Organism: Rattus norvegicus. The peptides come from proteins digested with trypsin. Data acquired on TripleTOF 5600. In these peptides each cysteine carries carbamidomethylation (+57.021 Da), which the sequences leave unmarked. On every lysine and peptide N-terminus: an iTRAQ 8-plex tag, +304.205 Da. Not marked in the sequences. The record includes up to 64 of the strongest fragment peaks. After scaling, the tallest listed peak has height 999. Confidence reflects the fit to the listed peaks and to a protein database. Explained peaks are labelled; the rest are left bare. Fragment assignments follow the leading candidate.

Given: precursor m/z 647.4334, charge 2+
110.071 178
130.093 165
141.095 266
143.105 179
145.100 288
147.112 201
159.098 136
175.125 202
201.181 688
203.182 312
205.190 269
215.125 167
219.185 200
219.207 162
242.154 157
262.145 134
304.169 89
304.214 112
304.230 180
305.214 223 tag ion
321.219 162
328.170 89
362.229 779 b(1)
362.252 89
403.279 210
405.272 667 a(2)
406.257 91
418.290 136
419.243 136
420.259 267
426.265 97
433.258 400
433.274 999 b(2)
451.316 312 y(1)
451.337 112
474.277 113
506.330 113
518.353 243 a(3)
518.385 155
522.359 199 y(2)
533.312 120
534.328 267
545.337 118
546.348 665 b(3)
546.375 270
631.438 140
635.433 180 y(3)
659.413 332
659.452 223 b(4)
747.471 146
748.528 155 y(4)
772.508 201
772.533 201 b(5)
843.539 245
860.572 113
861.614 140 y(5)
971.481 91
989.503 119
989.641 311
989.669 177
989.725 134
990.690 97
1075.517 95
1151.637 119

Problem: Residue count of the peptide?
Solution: Its length is 7 residues.

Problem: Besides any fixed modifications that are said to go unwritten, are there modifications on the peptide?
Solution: No.

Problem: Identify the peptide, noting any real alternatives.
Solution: GAIILAK
Reliability: 99%
Not ruled out: none in contention

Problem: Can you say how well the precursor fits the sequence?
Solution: Calculated m/z: 647.4393; error: -9.2 ppm.